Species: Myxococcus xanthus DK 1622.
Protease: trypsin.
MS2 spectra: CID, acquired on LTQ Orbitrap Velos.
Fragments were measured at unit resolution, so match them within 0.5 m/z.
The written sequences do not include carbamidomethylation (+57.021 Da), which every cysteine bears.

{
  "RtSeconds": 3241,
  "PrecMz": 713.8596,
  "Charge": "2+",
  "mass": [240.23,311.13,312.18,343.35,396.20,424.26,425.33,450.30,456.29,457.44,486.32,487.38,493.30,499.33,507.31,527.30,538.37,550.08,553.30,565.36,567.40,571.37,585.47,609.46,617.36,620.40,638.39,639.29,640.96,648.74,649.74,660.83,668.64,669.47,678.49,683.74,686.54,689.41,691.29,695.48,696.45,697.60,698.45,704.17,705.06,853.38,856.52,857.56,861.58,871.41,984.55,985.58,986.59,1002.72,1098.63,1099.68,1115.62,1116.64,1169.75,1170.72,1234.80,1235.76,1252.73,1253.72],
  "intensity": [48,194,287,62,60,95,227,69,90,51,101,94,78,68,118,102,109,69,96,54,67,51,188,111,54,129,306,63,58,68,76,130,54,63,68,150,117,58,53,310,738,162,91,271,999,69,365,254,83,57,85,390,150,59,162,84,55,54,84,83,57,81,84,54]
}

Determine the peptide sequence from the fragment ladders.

A neutral mass of 1425.705 Da follows from the precursor at m/z 713.8596 with charge 2+.

y ladder, read from the C-terminal end, beginning with water plus a proton (19.018):
y? 425.33: +406.31 = an unassigned stretch
y? 538.37: +113.04 = L/I
y? 609.46: +71.09 = A
y? 696.45: +86.99 = S
y? 856.52: +160.07 = C(+57.02)
y? 985.58: +129.06 = E
y? 1098.63: +113.05 = L/I
y? 1169.75: +71.12 = A
Spacing between the final y ion and MH+: 256.96 = tentatively A + W, or C(+57.02) + P, or E + K/Q, or R + T, order unknown

Take a proton (1.007) as the start and read the b series from the N-terminus:
b? 571.37: +570.36 = an unassigned stretch
b? 1115.62: +544.25 = an unassigned stretch
b? 1252.73: +137.11 = H
Remaining mass between the last b ion and MH+ - H2O: 155.97 = R

The complement of y 425.33 lies 113.23 from b 1115.62: L/I

Putting the steps together: <gap 256.96>ALECSALLHR. This is not a full sequence. I and L are not distinguished.

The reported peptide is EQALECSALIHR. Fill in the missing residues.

- EQ: calculated 257.101, observed 256.96
The whole peptide comes to 1425.703 Da, against 1425.705 measured.

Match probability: 99%
Peak identities:
425.33 → y3
538.37 → y4
609.46 → y5
696.45 → y6
856.52 → y7
985.58 → y8
493.30 → y8^2
1098.63 → y9
550.08 → y9^2
1169.75 → y10
585.47 → y10^2
571.37 → b5
1115.62 → b10
1252.73 → b11
678.49 → y6-H2O
240.23 → b2-H2O
311.13 → b3-H2O
424.26 → b4-H2O
553.30 → b5-H2O
871.41 → b8-H2O
984.55 → b9-H2O
312.18 → y2 or b3-NH3
705.06 → p-H2O^2
697.60 → y6+i
857.56 → y7+i
986.59 → y8+i
1099.68 → y9+i
1253.72 → b11+i